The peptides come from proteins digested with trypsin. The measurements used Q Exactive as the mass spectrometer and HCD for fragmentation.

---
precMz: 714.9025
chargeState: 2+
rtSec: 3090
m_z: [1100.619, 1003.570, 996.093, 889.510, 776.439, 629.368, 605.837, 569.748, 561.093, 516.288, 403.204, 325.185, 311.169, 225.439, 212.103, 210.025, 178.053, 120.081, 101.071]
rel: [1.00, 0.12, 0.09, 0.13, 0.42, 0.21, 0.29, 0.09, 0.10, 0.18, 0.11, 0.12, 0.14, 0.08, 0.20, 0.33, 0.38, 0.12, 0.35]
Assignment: ISQPNIFILNNR - high
Mods: none | Calculated mass: 1427.7885 Da | Intensity explained: 67% | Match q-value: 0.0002 | Stretches of unproven order: I1-Q3, N5-I6, N10-R12
Marked peaks: immonium Q 101.071, immonium F 120.081, int PN 212.103, b3-H2O 311.169, int PNI 325.185, y3 403.204, y4 516.288, y5 629.368, y6 776.439, y8 1003.570, y9 1100.619